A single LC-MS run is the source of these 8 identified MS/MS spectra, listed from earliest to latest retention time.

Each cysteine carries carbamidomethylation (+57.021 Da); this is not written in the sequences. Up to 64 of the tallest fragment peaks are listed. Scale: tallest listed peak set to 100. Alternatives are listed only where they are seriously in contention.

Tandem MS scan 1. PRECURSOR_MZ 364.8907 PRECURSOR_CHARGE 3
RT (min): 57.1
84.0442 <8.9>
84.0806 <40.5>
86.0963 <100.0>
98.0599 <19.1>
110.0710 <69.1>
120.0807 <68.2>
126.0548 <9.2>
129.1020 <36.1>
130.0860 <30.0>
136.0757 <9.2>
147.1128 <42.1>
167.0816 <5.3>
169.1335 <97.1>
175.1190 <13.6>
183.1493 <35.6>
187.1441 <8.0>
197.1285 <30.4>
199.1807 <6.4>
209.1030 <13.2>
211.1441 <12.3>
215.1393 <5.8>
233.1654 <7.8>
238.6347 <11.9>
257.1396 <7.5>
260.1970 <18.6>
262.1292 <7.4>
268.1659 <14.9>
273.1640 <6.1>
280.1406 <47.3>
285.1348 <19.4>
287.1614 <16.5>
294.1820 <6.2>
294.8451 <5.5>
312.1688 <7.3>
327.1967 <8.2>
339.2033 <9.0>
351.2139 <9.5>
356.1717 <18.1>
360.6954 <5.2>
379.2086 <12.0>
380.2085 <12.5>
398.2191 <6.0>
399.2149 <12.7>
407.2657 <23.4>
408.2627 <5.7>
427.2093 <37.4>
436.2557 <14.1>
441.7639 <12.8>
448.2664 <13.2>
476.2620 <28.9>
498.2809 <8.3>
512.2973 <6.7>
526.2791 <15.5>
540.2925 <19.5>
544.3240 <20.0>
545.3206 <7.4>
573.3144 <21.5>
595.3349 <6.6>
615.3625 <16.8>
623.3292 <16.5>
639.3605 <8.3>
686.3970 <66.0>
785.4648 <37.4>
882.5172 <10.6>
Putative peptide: LPPVAAHFLK, probability 99%
Mods: none | Calculated mass: 1091.6492 Da | Mass error: +1.0 ppm
Fragment assignments:
* 84.0806 = imm. K-NH3
* 86.0963 = imm. L/I
* 110.0710 = imm. H
* 120.0807 = imm. F
* 129.1020 = y1-H2O
* 130.0860 = y1-NH3
* 147.1128 = y1
* 169.1335 = int PV-CO
* 183.1493 = a2
* 197.1285 = int PV
* 209.1030 = int AH
* 211.1441 = b2
* 257.1396 = int HF-CO
* 260.1970 = y2
* 268.1659 = int PVA
* 280.1406 = int AAH
* 285.1348 = int HF
* 294.1820 = int PPV
* 294.8451 = y8+++
* 327.1967 = y9+++
* 339.2033 = int PVAA
* 356.1717 = int AHF
* 379.2086 = int VAAH
* 398.2191 = int HFL
* 407.2657 = b4
* 427.2093 = int AAHF
* 436.2557 = int PPVAA
* 441.7639 = y8++
* 476.2620 = int PVAAH
* 544.3240 = y4
* 573.3144 = int PPVAAH
* 615.3625 = y5
* 623.3292 = int PVAAHF
* 686.3970 = b7
* 785.4648 = y7
* 882.5172 = y8

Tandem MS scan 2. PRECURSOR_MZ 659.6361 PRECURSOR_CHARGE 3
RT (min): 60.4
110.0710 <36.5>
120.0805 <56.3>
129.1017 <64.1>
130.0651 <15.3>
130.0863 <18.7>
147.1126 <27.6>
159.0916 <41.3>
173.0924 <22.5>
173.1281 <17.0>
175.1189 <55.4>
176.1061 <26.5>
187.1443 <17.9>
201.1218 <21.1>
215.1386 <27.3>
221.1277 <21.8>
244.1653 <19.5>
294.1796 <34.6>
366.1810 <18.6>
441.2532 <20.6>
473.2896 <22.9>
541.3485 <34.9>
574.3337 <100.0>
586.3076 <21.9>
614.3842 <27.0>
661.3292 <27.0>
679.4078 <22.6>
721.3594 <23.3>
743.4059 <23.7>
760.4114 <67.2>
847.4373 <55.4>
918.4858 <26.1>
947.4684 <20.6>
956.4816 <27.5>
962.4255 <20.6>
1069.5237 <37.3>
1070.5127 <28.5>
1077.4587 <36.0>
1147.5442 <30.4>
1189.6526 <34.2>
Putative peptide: ENETQVEGGDASWTQGLR, probability 90%
Mods: none | Calculated mass: 1975.8872 Da | Mass error: -0.3 ppm
Fragment assignments:
* 159.0916 = imm. W
* 175.1189 = y1
* 473.2896 = y4
* 574.3337 = y5
* 760.4114 = y6
* 847.4373 = y7
* 918.4858 = y8
* 1147.5442 = y11

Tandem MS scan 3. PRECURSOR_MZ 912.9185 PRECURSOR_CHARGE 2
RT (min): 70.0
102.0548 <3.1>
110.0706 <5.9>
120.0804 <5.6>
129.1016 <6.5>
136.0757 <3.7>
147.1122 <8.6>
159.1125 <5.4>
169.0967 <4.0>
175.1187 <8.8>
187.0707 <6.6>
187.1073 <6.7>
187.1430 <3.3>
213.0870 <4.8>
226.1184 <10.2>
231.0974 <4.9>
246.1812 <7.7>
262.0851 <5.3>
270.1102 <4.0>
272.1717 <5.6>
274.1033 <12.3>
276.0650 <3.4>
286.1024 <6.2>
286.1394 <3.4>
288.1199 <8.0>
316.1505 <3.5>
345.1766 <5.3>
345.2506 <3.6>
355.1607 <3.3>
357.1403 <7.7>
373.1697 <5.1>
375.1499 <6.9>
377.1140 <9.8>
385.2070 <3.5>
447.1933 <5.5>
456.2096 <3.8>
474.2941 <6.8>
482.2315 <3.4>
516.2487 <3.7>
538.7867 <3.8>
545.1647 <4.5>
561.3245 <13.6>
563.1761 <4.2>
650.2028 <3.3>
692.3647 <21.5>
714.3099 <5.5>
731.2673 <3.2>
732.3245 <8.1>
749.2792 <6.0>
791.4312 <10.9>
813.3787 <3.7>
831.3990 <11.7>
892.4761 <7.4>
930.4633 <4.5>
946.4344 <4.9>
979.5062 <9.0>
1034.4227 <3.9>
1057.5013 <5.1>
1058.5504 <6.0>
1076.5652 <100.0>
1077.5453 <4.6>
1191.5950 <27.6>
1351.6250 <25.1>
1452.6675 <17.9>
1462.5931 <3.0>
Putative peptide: VSGETCDPSTVMSEVVK, probability 99%
Mods: only the fixed ones | Calculated mass: 1823.8281 Da | Mass error: -3.1 ppm
Fragment assignments:
* 102.0548 = imm. E
* 129.1016 = y1-H2O
* 147.1122 = y1
* 159.1125 = a2
* 169.0967 = b2-H2O
* 187.0707 = int GE
* 187.1073 = b2
* 213.0870 = int DP
* 226.1184 = b3-H2O
* 231.0974 = int ET
* 246.1812 = y2
* 262.0851 = int TC
* 270.1102 = int GET-H2O
* 274.1033 = int SGE
* 276.0650 = int CD
* 286.1394 = int PST
* 288.1199 = int GET
* 316.1505 = int SEV
* 345.1766 = a4
* 345.2506 = y3
* 355.1607 = b4-H2O
* 373.1697 = b4
* 375.1499 = int SGET
* 377.1140 = int TCD
* 385.2070 = int PSTV
* 447.1933 = int VMSE
* 456.2096 = b5-H2O
* 474.2941 = y4
* 516.2487 = int PSTVM
* 538.7867 = y10++
* 561.3245 = y5
* 692.3647 = y6
* 731.2673 = b7-H2O
* 749.2792 = b7
* 791.4312 = y7
* 892.4761 = y8
* 979.5062 = y9
* 1034.4227 = b10
* 1058.5504 = y10-H2O
* 1076.5652 = y10
* 1191.5950 = y11
* 1351.6250 = y12
* 1452.6675 = y13
* 1462.5931 = b14-H2O

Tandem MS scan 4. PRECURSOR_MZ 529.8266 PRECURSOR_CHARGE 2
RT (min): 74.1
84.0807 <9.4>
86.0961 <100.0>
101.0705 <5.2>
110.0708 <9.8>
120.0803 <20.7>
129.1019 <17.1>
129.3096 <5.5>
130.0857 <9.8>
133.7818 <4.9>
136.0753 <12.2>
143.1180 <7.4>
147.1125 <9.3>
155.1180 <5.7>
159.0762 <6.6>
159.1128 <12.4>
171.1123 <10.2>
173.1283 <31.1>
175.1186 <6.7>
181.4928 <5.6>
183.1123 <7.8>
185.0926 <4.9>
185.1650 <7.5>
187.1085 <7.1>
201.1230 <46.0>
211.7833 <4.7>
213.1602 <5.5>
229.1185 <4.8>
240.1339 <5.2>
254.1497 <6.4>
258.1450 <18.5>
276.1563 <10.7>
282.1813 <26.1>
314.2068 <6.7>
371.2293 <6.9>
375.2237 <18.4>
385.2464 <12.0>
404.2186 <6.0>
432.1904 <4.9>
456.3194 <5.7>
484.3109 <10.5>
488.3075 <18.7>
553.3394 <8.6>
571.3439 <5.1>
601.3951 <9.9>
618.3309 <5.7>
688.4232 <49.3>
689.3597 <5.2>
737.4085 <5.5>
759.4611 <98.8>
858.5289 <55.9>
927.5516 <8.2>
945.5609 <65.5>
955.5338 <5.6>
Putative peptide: LSVASILVEK, probability 99%
Mods: none | Calculated mass: 1057.6383 Da | Mass error: +0.3 ppm
Fragment assignments:
* 84.0807 = imm. K-NH3
* 86.0961 = imm. L/I
* 129.1019 = y1-H2O
* 130.0857 = y1-NH3
* 143.1180 = int VA-CO
* 147.1125 = y1
* 159.0762 = int AS
* 159.1128 = int SV-CO
* 171.1123 = int VA
* 173.1283 = a2
* 183.1123 = b2-H2O
* 185.1650 = int LV-CO
* 187.1085 = int SV
* 201.1230 = b2
* 213.1602 = int LV
* 229.1185 = int VE
* 258.1450 = y2-H2O
* 276.1563 = y2
* 282.1813 = b3-H2O
* 314.2068 = int SIL
* 371.2293 = b4
* 375.2237 = y3
* 385.2464 = int ASIL
* 488.3075 = y4
* 553.3394 = b6-H2O
* 571.3439 = b6
* 601.3951 = y5
* 688.4232 = y6
* 759.4611 = y7
* 858.5289 = y8
* 927.5516 = y9-H2O
* 945.5609 = y9

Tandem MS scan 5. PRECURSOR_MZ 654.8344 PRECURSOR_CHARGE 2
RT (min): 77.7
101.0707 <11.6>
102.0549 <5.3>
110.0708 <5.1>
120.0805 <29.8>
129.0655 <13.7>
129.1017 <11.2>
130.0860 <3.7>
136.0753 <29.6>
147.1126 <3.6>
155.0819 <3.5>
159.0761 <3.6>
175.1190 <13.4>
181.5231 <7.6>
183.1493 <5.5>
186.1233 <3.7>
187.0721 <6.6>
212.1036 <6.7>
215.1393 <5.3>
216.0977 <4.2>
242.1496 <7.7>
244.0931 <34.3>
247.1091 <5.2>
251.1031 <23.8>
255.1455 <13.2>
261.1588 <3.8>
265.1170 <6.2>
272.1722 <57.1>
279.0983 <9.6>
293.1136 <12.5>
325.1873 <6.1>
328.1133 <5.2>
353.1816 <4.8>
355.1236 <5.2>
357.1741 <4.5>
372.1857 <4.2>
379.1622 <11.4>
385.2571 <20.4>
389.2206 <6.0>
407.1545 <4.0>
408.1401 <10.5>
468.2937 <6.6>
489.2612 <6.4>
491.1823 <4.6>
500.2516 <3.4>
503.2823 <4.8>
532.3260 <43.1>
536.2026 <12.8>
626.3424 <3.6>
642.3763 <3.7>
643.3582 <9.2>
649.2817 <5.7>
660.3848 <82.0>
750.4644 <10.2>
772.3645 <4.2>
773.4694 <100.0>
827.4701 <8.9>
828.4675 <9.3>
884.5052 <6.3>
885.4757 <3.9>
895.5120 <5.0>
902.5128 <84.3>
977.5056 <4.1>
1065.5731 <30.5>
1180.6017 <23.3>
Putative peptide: GADYEIQFLPR, probability 99%
Mods: none | Calculated mass: 1307.6510 Da | Mass error: +2.5 ppm
Fragment assignments:
* 101.0707 = a2
* 102.0549 = imm. E
* 120.0805 = imm. F
* 129.0655 = b2
* 136.0753 = imm. Y
* 159.0761 = int AD-CO
* 175.1190 = y1
* 187.0721 = int AD
* 216.0977 = a3
* 242.1496 = int IQ
* 244.0931 = b3
* 251.1031 = int DY-CO
* 255.1455 = y2-NH3
* 261.1588 = int FL
* 265.1170 = int YE-CO
* 272.1722 = y2
* 279.0983 = int DY
* 293.1136 = int YE
* 379.1622 = a4
* 385.2571 = y3
* 389.2206 = int IQF
* 407.1545 = b4
* 408.1401 = int DYE
* 532.3260 = y4
* 536.2026 = b5
* 643.3582 = y5-NH3
* 649.2817 = b6
* 660.3848 = y5
* 773.4694 = y6
* 884.5052 = y7-H2O
* 885.4757 = y7-NH3
* 902.5128 = y7
* 1065.5731 = y8
* 1180.6017 = y9

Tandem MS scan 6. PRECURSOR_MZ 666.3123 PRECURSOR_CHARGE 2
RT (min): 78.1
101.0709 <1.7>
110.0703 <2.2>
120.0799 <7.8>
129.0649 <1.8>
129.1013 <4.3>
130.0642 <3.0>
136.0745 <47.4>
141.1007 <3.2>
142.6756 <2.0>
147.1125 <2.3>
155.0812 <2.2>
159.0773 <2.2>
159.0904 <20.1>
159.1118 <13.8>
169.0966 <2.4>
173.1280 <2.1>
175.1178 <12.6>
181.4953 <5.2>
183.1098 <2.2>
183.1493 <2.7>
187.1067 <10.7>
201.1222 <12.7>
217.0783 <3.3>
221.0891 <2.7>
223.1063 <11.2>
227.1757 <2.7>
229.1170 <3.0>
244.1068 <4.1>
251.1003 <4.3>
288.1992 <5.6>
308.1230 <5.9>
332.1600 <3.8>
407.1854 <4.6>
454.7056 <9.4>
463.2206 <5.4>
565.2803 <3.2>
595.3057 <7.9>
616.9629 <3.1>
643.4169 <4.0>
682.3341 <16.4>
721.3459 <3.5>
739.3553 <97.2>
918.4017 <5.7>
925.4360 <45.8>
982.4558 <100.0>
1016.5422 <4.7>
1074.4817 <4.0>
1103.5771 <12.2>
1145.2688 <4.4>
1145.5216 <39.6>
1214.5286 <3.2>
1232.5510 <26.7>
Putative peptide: VSYGWGSCFLR, probability 99%
Mods: only the fixed ones | Calculated mass: 1330.6128 Da | Mass error: -2.1 ppm
Fragment assignments:
* 120.0799 = imm. F
* 136.0745 = imm. Y
* 159.0904 = imm. W
* 159.1118 = a2
* 169.0966 = b2-H2O
* 175.1178 = y1
* 187.1067 = b2
* 223.1063 = int SY-CO
* 244.1068 = int GW
* 251.1003 = int SY
* 288.1992 = y2
* 308.1230 = int SYG
* 332.1600 = b3-H2O
* 454.7056 = y7-NH3++
* 463.2206 = y7++
* 595.3057 = y4
* 682.3341 = y5
* 721.3459 = y6-H2O
* 739.3553 = y6
* 925.4360 = y7
* 982.4558 = y8
* 1145.5216 = y9
* 1214.5286 = y10-H2O
* 1232.5510 = y10

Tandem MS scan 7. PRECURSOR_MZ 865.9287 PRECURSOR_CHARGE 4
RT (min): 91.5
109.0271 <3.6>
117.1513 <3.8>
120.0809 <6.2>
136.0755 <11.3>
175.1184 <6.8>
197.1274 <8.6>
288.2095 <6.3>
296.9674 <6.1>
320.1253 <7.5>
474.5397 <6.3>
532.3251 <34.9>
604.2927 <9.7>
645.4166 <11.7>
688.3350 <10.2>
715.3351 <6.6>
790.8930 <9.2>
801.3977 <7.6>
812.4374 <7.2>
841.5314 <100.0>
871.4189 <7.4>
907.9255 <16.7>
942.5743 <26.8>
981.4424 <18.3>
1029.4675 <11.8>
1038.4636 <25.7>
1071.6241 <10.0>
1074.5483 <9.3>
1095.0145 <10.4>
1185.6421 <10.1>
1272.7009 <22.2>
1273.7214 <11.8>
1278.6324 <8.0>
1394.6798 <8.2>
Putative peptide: EEAYHAGLIHTQFTTDM[Oxidation]NISNETPVIPIFR, probability 90%
Mods: oxidation on M17 | Calculated mass: 3459.6769 Da | Mass error: +2.5 ppm
Fragment assignments:
* 120.0809 = imm. F
* 136.0755 = imm. Y
* 175.1184 = y1
* 197.1274 = int PV
* 532.3251 = y4
* 645.4166 = y5
* 841.5314 = y7
* 907.9255 = b16++
* 942.5743 = y8
* 981.4424 = b17++
* 1029.4675 = b18-H2O++
* 1038.4636 = b18++
* 1071.6241 = y9
* 1095.0145 = b19++
* 1272.7009 = y11

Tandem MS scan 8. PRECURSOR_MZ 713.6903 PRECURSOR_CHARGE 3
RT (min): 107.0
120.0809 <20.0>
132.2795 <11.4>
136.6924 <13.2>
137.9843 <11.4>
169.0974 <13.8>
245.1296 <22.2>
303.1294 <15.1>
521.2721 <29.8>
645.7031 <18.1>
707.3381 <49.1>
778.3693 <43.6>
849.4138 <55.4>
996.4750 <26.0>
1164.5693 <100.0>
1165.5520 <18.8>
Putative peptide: SSQAMLPFLPAFAAADSASTR, probability 90%
Mods: none | Calculated mass: 2138.0466 Da | Mass error: +1.1 ppm
Fragment assignments:
* 120.0809 = imm. F
* 169.0974 = int PA
* 245.1296 = int PF
* 303.1294 = b3
* 521.2721 = y5
* 707.3381 = y7
* 778.3693 = y8
* 849.4138 = y9
* 996.4750 = y10
* 1164.5693 = y12

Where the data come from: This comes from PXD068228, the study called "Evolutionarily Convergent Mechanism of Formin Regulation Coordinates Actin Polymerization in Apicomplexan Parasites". The sample originates from Toxoplasma gondii ME49. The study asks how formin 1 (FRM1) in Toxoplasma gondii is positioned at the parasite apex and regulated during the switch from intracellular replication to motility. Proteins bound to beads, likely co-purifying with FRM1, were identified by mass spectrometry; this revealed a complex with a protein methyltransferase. Experimental condition: strain: ME49; extract: in-gel tryptic digest. Proteolysis was carried out with trypsin. For these measurements the instrument was Orbitrap Eclipse.